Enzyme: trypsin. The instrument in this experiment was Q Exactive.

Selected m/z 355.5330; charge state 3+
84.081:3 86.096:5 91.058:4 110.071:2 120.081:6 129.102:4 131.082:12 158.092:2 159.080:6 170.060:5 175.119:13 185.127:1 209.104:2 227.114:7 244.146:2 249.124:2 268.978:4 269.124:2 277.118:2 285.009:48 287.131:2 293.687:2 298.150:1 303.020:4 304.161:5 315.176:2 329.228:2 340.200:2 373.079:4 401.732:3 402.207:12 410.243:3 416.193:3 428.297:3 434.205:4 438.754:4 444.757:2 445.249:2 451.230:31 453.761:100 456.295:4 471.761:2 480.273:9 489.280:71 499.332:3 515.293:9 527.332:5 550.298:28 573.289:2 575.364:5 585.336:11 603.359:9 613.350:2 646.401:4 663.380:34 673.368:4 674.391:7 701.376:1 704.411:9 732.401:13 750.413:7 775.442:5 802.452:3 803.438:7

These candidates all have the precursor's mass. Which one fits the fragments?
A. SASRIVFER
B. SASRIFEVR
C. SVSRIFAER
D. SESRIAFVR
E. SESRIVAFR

The answer is A, SASRIVFER. The b and y ions that match come to 10 for A, 8 for B, 3 for C, 3 for D and 3 for E.

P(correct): 99%
Annotated peaks: 86.096 is imm(L/I), 120.081 is imm(F), 131.082 is a2, 158.092 is y1-NH3, 175.119 is y1, 249.124 is internal FE-CO, 277.118 is internal FE, 304.161 is y2, 315.176 is internal ASR, 401.732 is y6-NH3++, 402.207 is b4, 410.243 is y6++, 434.205 is y3-NH3, 444.757 is y7-H2O++, 445.249 is y7-NH3++, 451.230 is y3, 453.761 is y7++, 456.295 is internal SRIV, 480.273 is y8-H2O++, 489.280 is y8++, 515.293 is b5, 550.298 is y4, 663.380 is y5, 802.452 is y6-NH3